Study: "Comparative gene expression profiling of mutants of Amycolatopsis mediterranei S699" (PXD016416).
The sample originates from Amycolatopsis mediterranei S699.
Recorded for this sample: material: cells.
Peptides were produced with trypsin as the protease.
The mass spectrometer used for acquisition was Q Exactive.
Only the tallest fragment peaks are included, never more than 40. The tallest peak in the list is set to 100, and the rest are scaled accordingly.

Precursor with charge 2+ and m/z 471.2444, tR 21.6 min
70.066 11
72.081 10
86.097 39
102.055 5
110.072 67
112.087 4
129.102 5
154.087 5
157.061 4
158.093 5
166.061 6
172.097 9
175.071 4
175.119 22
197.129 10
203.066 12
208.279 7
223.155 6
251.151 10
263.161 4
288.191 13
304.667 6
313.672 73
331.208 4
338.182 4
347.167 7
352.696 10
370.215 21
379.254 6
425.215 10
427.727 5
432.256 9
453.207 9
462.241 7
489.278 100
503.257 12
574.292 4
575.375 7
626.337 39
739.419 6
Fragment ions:
175.12 → y1 +R
331.21 → y3 +GV
432.26 → y4 +T
489.28 → y5 +G
626.34 → y6 +H
313.67 → y6^2
739.42 → y7 +L
370.22 → y7^2
427.73 → y8^2 +D
203.07 → b2 +SD
453.21 → b4 +LH
158.09 → y1-17
304.67 → y6-18^2
175.07 → a2
425.22 → a4
462.24 → parent-18^2
223.16 → int(LH-28)
251.15 → int(LH)
72.08 → V immonium
86.10 → L/I immonium
110.07 → H immonium
112.09 → R-17 immonium
Suggested sequence: SDLHGTGVR, 0.99
Molecular formula: C38H64N14O14 | Monoisotopic mass: 940.4726 Da | Error: +1.7 ppm | Cleavages seen: 7 of 8 | From protein: Short-chain dehydrogenase/reductase SDR (RAM_35405, A0A9R0UC49) | Location: 166-174 | Protein's organism: Amycolatopsis mediterranei | Precursor neutral mass: 940.474 Da | Order not fixed by the main ion series: G7-V8